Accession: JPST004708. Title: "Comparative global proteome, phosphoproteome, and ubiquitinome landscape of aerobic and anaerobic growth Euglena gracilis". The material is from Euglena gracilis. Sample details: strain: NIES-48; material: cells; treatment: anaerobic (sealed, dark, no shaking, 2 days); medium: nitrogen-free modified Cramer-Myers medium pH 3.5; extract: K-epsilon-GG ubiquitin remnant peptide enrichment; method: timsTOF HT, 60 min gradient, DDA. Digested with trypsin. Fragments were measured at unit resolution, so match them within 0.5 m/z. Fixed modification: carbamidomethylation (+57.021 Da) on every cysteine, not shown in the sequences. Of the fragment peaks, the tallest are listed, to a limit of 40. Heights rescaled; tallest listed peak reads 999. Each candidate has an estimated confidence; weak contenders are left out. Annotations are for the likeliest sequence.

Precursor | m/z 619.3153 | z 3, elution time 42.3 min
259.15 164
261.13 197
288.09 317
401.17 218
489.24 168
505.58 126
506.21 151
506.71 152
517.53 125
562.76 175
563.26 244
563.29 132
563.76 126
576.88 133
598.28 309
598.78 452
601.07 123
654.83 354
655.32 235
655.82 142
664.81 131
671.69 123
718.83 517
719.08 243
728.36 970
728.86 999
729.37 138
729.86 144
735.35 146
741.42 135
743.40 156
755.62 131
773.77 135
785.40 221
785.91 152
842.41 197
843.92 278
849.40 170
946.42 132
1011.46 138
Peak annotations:
728.86  y12++
598.78  y10++
654.83  y11++
288.09  b3
563.26  y9++
785.40  y13++
401.17  b4
842.41  y14++
506.71  y8++
1011.46  y8
755.62  b13++
Potential peptides:
- ATDIFLAIYNIHHDGR (very strong)
Mods: none | Calculated mass: 1854.9377 Da | Precursor error: -7.3 ppm | Explained intensity: 37% | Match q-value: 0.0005 | Precursor neutral mass: 1854.924 Da | Order not shown by the fragments: A1-T2, Y9-H13, D14-R16